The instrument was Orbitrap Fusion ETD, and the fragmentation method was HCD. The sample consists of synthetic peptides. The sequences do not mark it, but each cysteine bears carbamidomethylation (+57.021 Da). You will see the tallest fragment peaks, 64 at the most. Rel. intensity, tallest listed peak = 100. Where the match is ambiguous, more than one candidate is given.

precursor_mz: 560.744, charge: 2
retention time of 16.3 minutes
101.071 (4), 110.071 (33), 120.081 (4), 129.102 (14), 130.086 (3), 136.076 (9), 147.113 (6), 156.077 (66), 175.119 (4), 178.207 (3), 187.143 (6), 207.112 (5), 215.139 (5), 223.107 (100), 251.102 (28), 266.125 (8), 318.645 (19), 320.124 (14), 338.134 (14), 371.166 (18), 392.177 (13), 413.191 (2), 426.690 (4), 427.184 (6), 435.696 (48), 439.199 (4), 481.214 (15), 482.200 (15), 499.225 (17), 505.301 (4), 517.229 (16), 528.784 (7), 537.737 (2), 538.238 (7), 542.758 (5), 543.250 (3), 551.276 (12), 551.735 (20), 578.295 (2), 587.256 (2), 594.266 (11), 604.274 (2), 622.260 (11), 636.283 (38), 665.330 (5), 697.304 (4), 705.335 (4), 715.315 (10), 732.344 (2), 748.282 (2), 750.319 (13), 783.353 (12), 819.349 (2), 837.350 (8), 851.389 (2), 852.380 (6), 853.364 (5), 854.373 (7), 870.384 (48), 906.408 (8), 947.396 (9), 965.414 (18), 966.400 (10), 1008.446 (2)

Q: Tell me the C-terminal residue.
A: That is histidine (H).

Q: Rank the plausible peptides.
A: SYSFHQSQH [99%]

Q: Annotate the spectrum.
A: 101.07 imm Q; 110.07 imm H; 120.08 imm F; 136.08 imm Y; 156.08 y1; 223.11 a2; 251.10 b2; 266.13 y2-H2O; 318.65 y5^2; 320.12 b3-H2O; 338.13 b3; 371.17 y3; 392.18 y6^2; 413.19 int(FHQ); 426.69 y7-H2O^2; 427.18 y7-NH3^2; 435.70 y7^2; 481.21 y4-H2O; 482.20 y4-NH3; 499.23 y4; 517.23 y8^2; 551.74 precursor-H2O^2; 594.27 a5; 622.26 b5; 636.28 y5; 750.32 b6; 783.35 y6; 837.35 b7; 852.38 y7-H2O; 853.36 y7-NH3; 870.38 y7; 947.40 b8-H2O; 965.41 b8

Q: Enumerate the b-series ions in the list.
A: b2, b3, b5, b6, b7 and b8.

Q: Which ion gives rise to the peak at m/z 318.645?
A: The m/z 318.645 peak is y5^2, meaning the last 5 residues (HQSQH), charge 2+.